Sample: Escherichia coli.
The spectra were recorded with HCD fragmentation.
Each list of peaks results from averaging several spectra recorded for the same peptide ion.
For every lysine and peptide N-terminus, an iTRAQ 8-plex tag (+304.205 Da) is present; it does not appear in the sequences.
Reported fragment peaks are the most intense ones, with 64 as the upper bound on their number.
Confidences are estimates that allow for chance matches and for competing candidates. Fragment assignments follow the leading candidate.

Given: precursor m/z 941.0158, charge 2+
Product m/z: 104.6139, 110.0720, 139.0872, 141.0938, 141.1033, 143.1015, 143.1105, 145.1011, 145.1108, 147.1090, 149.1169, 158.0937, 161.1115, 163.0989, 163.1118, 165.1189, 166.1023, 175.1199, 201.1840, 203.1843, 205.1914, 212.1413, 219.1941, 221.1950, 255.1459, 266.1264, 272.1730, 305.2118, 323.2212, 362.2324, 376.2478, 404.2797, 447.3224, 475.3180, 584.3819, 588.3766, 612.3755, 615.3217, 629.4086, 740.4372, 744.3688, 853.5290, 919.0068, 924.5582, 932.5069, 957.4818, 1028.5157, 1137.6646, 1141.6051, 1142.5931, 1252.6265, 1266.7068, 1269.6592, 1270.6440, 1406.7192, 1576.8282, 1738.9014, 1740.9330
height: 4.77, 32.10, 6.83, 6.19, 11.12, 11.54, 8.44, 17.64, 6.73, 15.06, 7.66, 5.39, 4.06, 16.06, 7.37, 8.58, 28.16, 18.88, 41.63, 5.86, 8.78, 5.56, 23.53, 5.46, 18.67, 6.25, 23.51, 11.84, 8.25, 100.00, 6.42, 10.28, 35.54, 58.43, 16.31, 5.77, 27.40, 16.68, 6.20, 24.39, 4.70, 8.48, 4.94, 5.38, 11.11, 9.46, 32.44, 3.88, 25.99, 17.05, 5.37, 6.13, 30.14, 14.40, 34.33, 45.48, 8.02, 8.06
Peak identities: 175.1199 is y1 +R, 272.1730 is y2 +P, 615.3217 is y5 +NQT, 744.3688 is y6 +E, 957.4818 is y8 +NV, 1028.5157 is y9 +A, 1141.6051 is y10 +L, 1269.6592 is y11 +Q, 1406.7192 is y12 +H, 362.2324 is b1 +G, 475.3180 is b2 +I, 612.3755 is b3 +H, 740.4372 is b4 +Q, 853.5290 is b5 +L, 924.5582 is b6 +A, 1137.6646 is b8 +NV, 1266.7068 is b9 +E, 158.0937 is y1-NH3, 255.1459 is y2-NH3, 1252.6265 is y11-NH3, 447.3224 is a2, 584.3819 is a3, 932.5069 is precursor-NH3^2+, 266.1264 is internal HQ, 110.0720 is immonium H, 305.2118 is whole tag, 1142.5931 is y10 13C, 1270.6440 is y11 13C
Top hit: GIHQLANVENQTPR (99%)
PTMs: only the fixed ones
Calculated monoisotopic mass: 1880.0171 Da
Backbone bonds with an ion: 10 of 13
Source protein: Hydrogenase-2 small chain (hybO, P69741)